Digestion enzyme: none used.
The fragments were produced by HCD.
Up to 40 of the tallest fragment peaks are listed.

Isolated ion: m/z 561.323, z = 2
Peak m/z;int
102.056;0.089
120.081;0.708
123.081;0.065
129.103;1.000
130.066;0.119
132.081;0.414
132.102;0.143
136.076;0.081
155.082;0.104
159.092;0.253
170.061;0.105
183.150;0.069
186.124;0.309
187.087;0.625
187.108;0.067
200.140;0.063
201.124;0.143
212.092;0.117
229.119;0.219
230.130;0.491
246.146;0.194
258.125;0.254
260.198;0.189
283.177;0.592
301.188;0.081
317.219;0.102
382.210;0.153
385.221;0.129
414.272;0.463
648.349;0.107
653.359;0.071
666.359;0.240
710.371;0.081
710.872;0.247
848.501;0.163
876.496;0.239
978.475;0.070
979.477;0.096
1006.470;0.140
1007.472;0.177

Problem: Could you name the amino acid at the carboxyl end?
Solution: Leucine or isoleucine, symbol L/I.

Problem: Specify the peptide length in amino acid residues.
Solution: Number of residues: 10.

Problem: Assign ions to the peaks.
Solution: 132.102 [y1], 246.146 [y2], 229.119 [b2], 385.221 [b3], 666.359 [b6], 382.210 [b7²⁺], 876.496 [b8], 648.349 [b6-H2O], 201.124 [a2], 848.501 [a8]

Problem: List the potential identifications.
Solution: DLRPPSPINL
ID confidence: 99%
Could also be: none in contention

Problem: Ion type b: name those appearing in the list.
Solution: b2, b3, b6, b7 and b8.